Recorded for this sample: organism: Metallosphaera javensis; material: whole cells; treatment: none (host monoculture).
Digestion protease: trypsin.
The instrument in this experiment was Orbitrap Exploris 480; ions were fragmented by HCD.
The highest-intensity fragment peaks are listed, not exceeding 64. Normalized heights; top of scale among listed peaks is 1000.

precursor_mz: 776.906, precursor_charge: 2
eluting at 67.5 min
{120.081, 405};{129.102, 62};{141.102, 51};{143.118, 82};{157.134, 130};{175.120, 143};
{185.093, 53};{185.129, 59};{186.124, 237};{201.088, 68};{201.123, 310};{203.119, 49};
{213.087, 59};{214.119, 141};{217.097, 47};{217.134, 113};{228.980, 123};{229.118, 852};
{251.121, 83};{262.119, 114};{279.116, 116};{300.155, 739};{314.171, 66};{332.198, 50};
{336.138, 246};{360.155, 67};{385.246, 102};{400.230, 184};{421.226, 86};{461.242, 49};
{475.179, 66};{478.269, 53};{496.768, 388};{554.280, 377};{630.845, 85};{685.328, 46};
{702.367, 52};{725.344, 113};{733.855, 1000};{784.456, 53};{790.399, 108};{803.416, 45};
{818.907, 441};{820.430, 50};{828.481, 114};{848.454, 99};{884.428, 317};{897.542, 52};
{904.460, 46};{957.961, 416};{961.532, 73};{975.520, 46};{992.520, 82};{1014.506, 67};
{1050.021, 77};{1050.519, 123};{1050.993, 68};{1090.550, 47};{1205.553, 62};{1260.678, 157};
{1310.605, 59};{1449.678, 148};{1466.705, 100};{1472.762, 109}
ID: FNTTQLLQEAM[+15.9949]LK, probability 0.90
Elemental formula: C68H113N17O22S | Calculated monoisotopic mass: 1551.7967 Da | Share of listed intensity explained: 10% | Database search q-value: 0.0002 | Stretches of unproven order: F1-N2, T3-Q5, L7-E9, A10-K13
Identified fragments:
y4 478.269
y7 848.454
y8 961.532
b2 262.119
y1-18 129.102
y4-17 461.242
y7-64 784.456
y8-64 897.542
F immonium 120.081